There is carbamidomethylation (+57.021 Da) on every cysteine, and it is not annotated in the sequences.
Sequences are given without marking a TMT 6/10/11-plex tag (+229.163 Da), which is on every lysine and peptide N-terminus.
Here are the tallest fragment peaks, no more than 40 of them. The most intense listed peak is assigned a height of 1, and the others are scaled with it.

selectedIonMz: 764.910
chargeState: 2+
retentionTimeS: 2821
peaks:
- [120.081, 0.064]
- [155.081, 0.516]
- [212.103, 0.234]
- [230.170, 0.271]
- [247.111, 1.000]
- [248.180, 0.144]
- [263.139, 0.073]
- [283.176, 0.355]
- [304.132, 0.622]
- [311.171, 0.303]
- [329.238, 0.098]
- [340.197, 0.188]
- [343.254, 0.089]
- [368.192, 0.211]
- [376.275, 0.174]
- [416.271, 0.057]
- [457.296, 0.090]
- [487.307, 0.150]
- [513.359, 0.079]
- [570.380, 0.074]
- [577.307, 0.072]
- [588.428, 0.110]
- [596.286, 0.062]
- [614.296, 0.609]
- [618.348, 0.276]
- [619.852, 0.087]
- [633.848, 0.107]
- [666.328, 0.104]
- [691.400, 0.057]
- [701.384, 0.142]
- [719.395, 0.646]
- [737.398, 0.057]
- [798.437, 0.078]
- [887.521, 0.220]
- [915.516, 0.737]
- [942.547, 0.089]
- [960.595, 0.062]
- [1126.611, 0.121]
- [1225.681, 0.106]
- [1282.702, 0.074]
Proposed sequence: VSAMTPVPGGVGPM [99%]
Modifications: only the fixed ones; Elemental formula: C64[13C]4H114N15[15N]O19S2; Matched intensity: 76%; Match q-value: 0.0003; From protein: Bifunctional protein FolD (folD, A0ABX6NIS6); Location: 254-267; Taxon: Oceanidesulfovibrio marinus; Precursor neutral mass: 1527.805 Da; Peptide ends: one end was not made by the enzyme; Residues the ladder does not order: P6-V7, P8-G10, P13-M14
Ions assigned:
m/z 247.11: y2
m/z 304.13: y3
m/z 614.30: y7
m/z 329.24: b1
m/z 416.27: b2
m/z 487.31: b3
m/z 618.35: b4
m/z 719.40: b5
m/z 915.52: b7
m/z 1126.61: b10
m/z 1225.68: b11
m/z 1282.70: b12
m/z 701.38: b5-H2O
m/z 798.44: b6-H2O
m/z 691.40: a5
m/z 887.52: a7
m/z 155.08: int PG
m/z 212.10: int PGG
m/z 311.17: int VPGG
m/z 368.19: int PGGVG
m/z 230.17: whole tag

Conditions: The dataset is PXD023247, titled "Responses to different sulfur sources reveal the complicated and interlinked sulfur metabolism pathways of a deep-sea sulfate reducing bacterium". The biological source of the sample is Oceanidesulfovibrio marinus. Recorded for this sample: run type: fraction series; strain: CS1; material: cells. Peptides were generated by digestion with trypsin. Precursors were fragmented using HCD; instrument: Q Exactive Plus.